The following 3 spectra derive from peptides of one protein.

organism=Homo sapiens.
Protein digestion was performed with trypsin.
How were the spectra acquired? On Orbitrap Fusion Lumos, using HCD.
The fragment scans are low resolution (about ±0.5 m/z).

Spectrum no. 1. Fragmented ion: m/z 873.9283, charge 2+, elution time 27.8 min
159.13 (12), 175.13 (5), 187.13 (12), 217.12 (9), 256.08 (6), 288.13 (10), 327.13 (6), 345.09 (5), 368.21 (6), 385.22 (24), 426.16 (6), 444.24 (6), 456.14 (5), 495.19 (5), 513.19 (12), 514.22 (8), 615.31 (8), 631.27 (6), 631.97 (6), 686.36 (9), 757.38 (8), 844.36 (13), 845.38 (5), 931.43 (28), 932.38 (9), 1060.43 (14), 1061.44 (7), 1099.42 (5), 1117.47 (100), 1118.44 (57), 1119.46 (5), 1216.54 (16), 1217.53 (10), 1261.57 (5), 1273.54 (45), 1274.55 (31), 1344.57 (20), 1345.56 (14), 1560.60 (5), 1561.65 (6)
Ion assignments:
175.13  y1
288.13  y2
385.22  y3
514.22  y4
615.31  y5
686.36  y6
757.38  y7
844.36  y8
931.43  y9
1060.43  y10
1117.47  y11
1216.54  y12
1273.54  y13
1344.57  y14
1560.60  y16
187.13  b2
1061.44  b12
368.21  y3-NH3
1099.42  y11-H2O
256.08  b3-H2O
456.14  b5-H2O
513.19  b6-H2O
159.13  a2
845.38  y8 M+1
932.38  y9 M+1
1118.44  y11 M+1
1217.53  y12 M+1
1274.55  y13 M+1
1345.56  y14 M+1
1561.65  y16 M+1
Matches:
1. SVSEAGVGESSAATEPIR | 99%

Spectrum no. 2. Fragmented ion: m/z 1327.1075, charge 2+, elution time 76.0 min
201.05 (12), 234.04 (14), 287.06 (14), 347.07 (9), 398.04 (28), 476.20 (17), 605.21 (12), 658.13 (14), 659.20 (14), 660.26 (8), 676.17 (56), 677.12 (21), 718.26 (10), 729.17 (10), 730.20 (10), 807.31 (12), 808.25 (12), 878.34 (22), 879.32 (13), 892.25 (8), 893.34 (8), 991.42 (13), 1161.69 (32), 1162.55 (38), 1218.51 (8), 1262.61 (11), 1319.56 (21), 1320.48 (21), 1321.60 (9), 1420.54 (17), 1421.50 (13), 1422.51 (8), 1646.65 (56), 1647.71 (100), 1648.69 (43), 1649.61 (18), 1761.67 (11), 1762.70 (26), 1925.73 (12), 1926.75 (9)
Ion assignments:
234.04  y2
347.07  y3
476.20  y4
605.21  y5
718.26  y6
878.34  y7
991.42  y8
1262.61  y11
1319.56  y12
1420.54  y13
1646.65  y15
1761.67  y16
201.05  b2
729.17  b7
892.25  b8
1161.69  y21^2 or y10
879.32  y7 M+1
1320.48  y12 M+1
1421.50  y13 M+1
Matches:
1. AEMPDGQYDPETGTGLLC[+57.0215]IEELSK | 99%

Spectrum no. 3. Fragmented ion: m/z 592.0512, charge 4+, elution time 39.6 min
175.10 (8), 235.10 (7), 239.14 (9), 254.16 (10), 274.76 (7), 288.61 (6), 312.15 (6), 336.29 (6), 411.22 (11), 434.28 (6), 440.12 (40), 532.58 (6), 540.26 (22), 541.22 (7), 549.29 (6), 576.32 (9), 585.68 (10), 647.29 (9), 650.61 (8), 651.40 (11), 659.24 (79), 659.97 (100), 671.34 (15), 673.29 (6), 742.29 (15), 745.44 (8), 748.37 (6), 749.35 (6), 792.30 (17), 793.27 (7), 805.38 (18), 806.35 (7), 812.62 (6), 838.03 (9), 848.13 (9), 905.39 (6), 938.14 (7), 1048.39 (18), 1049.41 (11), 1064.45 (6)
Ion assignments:
175.10  y1
312.15  y2
411.22  y3
540.26  y4
671.34  y5
742.29  y6
1064.45  y9
659.24  y11^2
440.12  y11^3
745.44  y13^2
838.03  y16^2
938.14  y18^2
805.38  b8
1048.39  b11
651.40  b13^2
812.62  b16^2
848.13  b17^2
239.14  b2-H2O
673.29  b6-H2O
541.22  y4 M+1
806.35  b8 M+1
1049.41  b11 M+1
Matches:
1. [+42.0106]-TLPHSLGGAGDPRPPQAMEVHR | 99%

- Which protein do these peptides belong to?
  Myomesin-3 (MYOM3, Q5VTT5).

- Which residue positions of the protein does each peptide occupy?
  TLPHSLGGAGDPRPPQAMEVHR (2-23), SVSEAGVGESSAATEPIR (675-692), AEMPDGQYDPETGTGLLCIEELSK (1158-1181).

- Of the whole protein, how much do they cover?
  They account for 64 of the protein's 1437 residues (4%).